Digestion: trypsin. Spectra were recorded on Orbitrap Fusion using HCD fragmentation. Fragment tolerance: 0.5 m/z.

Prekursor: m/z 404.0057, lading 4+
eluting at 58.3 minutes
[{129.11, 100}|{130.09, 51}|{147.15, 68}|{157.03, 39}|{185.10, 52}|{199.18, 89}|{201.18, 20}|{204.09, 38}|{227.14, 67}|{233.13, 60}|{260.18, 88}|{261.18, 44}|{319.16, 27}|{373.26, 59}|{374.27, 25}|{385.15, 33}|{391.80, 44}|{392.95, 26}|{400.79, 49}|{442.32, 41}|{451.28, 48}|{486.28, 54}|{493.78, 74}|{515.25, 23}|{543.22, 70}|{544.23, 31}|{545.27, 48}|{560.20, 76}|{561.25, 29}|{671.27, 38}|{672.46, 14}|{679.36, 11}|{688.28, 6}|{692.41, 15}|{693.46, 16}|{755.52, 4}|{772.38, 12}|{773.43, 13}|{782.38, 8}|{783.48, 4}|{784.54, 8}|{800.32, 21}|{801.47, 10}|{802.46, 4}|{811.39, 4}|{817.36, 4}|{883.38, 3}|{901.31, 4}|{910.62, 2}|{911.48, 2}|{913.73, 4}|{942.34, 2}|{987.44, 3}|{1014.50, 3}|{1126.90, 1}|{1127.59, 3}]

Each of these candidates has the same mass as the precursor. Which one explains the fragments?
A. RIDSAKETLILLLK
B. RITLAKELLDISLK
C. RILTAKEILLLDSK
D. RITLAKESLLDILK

Answer: A, RIDSAKETLILLLK.

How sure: almost certain, 99%
Peak labels: 147.15 y1; 260.18 y2; 373.26 y3; 486.28 y4; 385.15 b3; 543.22 b5; 671.27 b6; 800.32 b7; 400.79 b7^2; 901.31 b8; 451.28 b8^2; 1014.50 b9; 1127.59 b10; 782.38 b7-H2O; 391.80 b7-H2O^2; 883.38 b8-H2O; 442.32 b8-H2O^2; 515.25 a5; 772.38 a7; 129.11 a1 or y1-H2O; 544.23 b5 13C; 783.48 b7-H2O 13C; 801.47 b7 13C